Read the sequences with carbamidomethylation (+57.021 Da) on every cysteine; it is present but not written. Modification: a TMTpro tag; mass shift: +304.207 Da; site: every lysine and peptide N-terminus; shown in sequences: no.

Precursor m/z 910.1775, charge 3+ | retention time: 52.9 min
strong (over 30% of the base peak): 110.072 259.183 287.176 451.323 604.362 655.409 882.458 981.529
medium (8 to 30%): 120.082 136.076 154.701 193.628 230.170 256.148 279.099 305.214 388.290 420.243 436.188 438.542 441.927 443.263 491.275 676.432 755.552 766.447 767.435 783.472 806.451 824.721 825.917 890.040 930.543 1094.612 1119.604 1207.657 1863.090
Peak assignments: 882.46 -> b5; 604.36 -> b3; 451.32 -> y1; 110.07 -> Imm-H; 981.53 -> b6; 655.41 -> y3; 930.54 -> y5; 491.28 -> b2; 783.47 -> y4; 766.45 -> y4-17; 1094.61 -> b7; 767.44 -> b4; 136.08 -> Imm-Y; 1119.60 -> y18^2; 305.21 -> cleaved tag; 420.24 -> b1; 120.08 -> Imm-F; 279.10 -> YD internal
Candidate: DALYDVITVGAPAAHFQGFK
ID confidence: firm
PTMs: only the fixed ones | Chemical formula: C115[13C]14H196N26[15N]4O34 | Monoisotopic mass: 2727.4881 Da | Error: +8.3 ppm | Bond coverage: 11 of 19 | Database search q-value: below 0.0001 | Protein: Type II inositol 3,4-bisphosphate 4-phosphatase (Inpp4b, Q6P1Y8) | Position in protein: 341-360 | Neutral mass: 2727.511 Da | Order not shown by the fragments: T8-H15, G18-F19

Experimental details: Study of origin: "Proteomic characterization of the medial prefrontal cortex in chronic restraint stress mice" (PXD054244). The specimen is from Mus musculus. Conditions of this sample: material: medial prefrontal cortex. The proteins underwent trypsin digestion. The instrument was Orbitrap Fusion Lumos.